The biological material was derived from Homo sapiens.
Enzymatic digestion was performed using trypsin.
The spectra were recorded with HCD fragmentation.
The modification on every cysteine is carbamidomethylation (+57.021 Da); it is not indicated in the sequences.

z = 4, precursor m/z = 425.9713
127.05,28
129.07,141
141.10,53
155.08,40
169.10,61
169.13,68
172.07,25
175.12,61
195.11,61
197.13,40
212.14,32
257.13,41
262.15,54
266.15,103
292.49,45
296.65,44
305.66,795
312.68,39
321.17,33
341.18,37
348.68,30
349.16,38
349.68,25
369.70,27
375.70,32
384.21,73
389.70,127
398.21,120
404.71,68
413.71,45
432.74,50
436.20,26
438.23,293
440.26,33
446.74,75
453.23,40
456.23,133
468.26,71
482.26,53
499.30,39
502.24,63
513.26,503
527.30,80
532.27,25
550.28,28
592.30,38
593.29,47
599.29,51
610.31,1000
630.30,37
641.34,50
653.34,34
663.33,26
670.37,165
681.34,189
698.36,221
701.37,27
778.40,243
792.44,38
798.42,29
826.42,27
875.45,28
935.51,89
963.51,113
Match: GAGNSSRPVPPAPGGHSR
Confidence in the match: firm
Elemental formula: C70H113N27O23
Error: +3.4 ppm
Intensity explained: 74%
From protein: Transmembrane protein 108 (TMEM108, Q6UXF1)
Protein positions: 175-192
Organism: Homo sapiens
Neutral mass: 1699.856 Da
Labelled peaks:
| m/z | ion |
|---|---|
| 129.07 | b2 |
| 141.10 | int PA-CO |
| 155.08 | int PG |
| 169.10 | int PA |
| 169.13 | int PV-CO |
| 172.07 | int GN |
| 175.12 | y1 |
| 195.11 | int PP |
| 197.13 | int PV |
| 257.13 | y5 2+ |
| 262.15 | y2 |
| 266.15 | int PPA |
| 292.49 | y9 3+ |
| 296.65 | y6-H2O 2+ |
| 305.66 | y6 2+ |
| 341.18 | y7 2+ |
| 349.16 | int PGGH |
| 389.70 | y8 2+ |
| 404.71 | b9-H2O 2+ |
| 413.71 | b9 2+ |
| 436.20 | int PGGHS |
| 438.23 | y9 2+ |
| 440.26 | int SRPV |
| 453.23 | b10-H2O 2+ |
| 456.23 | y4 |
| 513.26 | y5 |
| 592.30 | y6-H2O |
| 593.29 | y6-NH3 |
| 610.31 | y6 |
| 630.30 | b7 |
| 663.33 | y7-H2O |
| 681.34 | y7 |
| 701.37 | y14 2+ |
| 778.40 | y8 |
| 798.42 | a9 |
| 826.42 | b9 |
| 875.45 | y9 |